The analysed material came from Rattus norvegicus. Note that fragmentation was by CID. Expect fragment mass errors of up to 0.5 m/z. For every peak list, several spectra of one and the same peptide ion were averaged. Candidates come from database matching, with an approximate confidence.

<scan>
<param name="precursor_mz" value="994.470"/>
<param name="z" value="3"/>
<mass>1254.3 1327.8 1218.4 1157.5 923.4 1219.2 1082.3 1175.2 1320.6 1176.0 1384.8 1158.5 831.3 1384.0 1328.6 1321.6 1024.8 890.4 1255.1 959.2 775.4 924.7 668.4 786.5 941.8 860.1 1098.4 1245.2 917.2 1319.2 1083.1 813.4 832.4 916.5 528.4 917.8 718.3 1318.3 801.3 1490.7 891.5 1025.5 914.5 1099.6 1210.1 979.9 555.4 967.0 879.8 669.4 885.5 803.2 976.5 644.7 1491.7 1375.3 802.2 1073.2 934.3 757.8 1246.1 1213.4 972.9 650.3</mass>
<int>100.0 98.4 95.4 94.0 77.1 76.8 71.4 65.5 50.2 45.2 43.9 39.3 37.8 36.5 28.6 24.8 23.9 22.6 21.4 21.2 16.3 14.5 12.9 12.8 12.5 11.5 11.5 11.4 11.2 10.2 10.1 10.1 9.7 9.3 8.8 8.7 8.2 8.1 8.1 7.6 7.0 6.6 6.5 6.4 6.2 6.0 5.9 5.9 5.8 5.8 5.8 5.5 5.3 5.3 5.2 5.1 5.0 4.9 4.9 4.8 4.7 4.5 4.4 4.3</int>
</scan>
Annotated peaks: 914.5 -> y7+; 644.7 -> y11++; 757.8 -> y13++ +LL; 786.5 -> y14++ +G; 860.1 -> y15++ +F; 924.7 -> y16++ +E; 1024.8 -> y18++ +AE; 1082.3 -> y19++ +D; 1175.2 -> y20++ +W; 1218.4 -> y21++ +S; 1254.3 -> y22++ +A; 1327.8 -> y23++ +F; 885.5 -> y23+++; 1384.0 -> y24++ +L; 923.4 -> y24+++; 934.3 -> b8+; 979.9 -> y17-H2O++; 1245.2 -> y22-H2O++; 1375.3 -> y24-H2O++; 801.3 -> b7-H2O+; 916.5 -> b8-H2O+; 528.4 -> y4+ or b5-H2O+; 802.2 -> b7-H2O+ M+1
Match: TILFASWDAEEFGLLGSTEWAEEHSR [confident, 99%]
Modified residues: none
Formula: C135H193N33O44
Monoisotopic mass: 2980.3879 Da
Bond coverage: 13 of 25
Protein match: Glutamate carboxypeptidase 2 (Folh1, P70627)
Position in protein: 417-442
Stretches of unproven order: T1-I2, A9-E10, G16-E19, W20-R26